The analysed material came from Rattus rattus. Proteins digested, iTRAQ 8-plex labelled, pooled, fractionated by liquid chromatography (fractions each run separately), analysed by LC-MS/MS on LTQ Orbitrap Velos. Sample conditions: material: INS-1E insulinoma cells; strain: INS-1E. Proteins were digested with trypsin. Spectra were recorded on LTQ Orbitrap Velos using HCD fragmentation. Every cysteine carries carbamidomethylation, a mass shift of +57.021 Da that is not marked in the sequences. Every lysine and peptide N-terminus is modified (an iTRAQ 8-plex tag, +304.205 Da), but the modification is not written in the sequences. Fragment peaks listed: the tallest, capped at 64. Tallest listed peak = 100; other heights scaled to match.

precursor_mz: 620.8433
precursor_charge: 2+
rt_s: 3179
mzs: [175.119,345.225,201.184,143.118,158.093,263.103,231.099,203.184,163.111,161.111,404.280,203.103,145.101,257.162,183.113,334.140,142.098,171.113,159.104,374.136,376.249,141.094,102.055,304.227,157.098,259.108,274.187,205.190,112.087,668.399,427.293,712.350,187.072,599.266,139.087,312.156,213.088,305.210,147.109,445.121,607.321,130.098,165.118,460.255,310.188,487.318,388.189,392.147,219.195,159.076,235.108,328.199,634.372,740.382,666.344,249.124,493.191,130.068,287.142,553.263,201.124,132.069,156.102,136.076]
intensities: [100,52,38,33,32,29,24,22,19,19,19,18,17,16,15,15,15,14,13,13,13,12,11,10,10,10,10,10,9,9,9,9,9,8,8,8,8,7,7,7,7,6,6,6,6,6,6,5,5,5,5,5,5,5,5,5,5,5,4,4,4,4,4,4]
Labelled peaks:
175.119 y1
274.187 y2
345.225 y3
460.255 y4
607.321 y5
404.280 b1
634.372 b3
158.093 y1-NH3
257.162 y2-NH3
328.199 y3-NH3
487.318 b2-H2O
334.140 int FDA
374.136 int EFD-H2O
392.147 int EFD
493.191 int TEFD
102.055 immonium E
112.087 immonium R-NH3
305.210 cleaved tag
Peptide: VTEFDAVR - secure
Modifications: only the fixed ones
Calculated monoisotopic mass: 1239.6766 Da
Share of listed intensity explained: 39%
Cleavages seen: 6 of 7
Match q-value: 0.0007
Protein: Vacuolar protein sorting-associated protein 45 (Vps45, O08700)
Protein positions: 379-386